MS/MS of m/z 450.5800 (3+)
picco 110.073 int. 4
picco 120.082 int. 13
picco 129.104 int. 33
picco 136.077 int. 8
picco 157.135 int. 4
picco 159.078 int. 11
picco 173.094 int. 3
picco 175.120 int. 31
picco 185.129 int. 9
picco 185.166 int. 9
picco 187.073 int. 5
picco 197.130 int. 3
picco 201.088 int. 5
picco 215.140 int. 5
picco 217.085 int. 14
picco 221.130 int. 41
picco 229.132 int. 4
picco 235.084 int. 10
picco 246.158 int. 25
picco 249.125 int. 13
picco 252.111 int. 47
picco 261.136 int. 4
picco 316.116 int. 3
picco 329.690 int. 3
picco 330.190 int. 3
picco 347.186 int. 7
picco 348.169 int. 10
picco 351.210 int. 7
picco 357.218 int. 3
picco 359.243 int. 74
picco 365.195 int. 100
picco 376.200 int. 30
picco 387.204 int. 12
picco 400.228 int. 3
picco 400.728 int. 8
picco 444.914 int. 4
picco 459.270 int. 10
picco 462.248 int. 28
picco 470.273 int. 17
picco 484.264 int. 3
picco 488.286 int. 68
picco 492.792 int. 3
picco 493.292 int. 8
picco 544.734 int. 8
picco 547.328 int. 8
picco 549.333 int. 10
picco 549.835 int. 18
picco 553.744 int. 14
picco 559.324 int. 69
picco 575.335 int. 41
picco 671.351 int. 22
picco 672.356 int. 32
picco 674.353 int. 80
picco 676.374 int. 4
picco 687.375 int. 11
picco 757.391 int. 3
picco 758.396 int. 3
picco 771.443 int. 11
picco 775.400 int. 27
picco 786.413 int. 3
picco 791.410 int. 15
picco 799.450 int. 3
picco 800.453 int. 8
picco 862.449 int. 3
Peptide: NHLPLTDAELAR (99%)
Calculated monoisotopic mass: 1348.7099 Da; Mass error: +6.1 ppm; Organism: Homo sapiens; Precursor neutral mass: 1348.718 Da; Order not shown by the fragments: N1-H2
Identified fragments:
picco 110.073 int. 4 (Imm-H)
picco 120.082 int. 13 (none)
picco 129.104 int. 33 (none)
picco 136.077 int. 8 (none)
picco 157.135 int. 4 (int. LA-CO)
picco 159.078 int. 11 (int. DA-CO)
picco 173.094 int. 3 (int. AE-CO)
picco 175.120 int. 31 (y1+)
picco 185.129 int. 9 (int. LA)
picco 185.166 int. 9 (none)
picco 187.073 int. 5 (int. DA)
picco 197.130 int. 3 (int. LT-H2O)
picco 201.088 int. 5 (int. AE)
picco 215.140 int. 5 (int. LT)
picco 217.085 int. 14 (int. TD)
picco 221.130 int. 41 (none)
picco 229.132 int. 4 (y2-NH3+)
picco 235.084 int. 10 (b2-NH3+)
picco 246.158 int. 25 (y2+)
picco 249.125 int. 13 (none)
picco 252.111 int. 47 (b2+)
picco 261.136 int. 4 (none)
picco 316.116 int. 3 (int. DAE)
picco 329.690 int. 3 (b6-H2O++)
picco 330.190 int. 3 (none)
picco 347.186 int. 7 (b3-H2O+)
picco 348.169 int. 10 (b3-NH3+)
picco 351.210 int. 7 (none)
picco 357.218 int. 3 (none)
picco 359.243 int. 74 (y3+)
picco 365.195 int. 100 (b3+)
picco 376.200 int. 30 (none)
picco 387.204 int. 12 (b7-H2O++)
picco 400.228 int. 3 (none)
picco 400.728 int. 8 (none)
picco 444.914 int. 4 (none)
picco 459.270 int. 10 (none)
picco 462.248 int. 28 (b4+)
picco 470.273 int. 17 (y4-H2O+)
picco 484.264 int. 3 (y9-H2O++)
picco 488.286 int. 68 (y4+)
picco 492.792 int. 3 (none)
picco 493.292 int. 8 (none)
picco 544.734 int. 8 (none)
picco 547.328 int. 8 (none)
picco 549.333 int. 10 (none)
picco 549.835 int. 18 (none)
picco 553.744 int. 14 (none)
picco 559.324 int. 69 (y5+)
picco 575.335 int. 41 (b5+)
picco 671.351 int. 22 (none)
picco 672.356 int. 32 (none)
picco 674.353 int. 80 (y6+)
picco 676.374 int. 4 (none)
picco 687.375 int. 11 (none)
picco 757.391 int. 3 (y7-H2O+)
picco 758.396 int. 3 (none)
picco 771.443 int. 11 (none)
picco 775.400 int. 27 (y7+)
picco 786.413 int. 3 (none)
picco 791.410 int. 15 (b7+)
picco 799.450 int. 3 (none)
picco 800.453 int. 8 (none)
picco 862.449 int. 3 (b8+)

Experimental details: Sampled organism(s): Homo sapiens. Frag. method: HCD.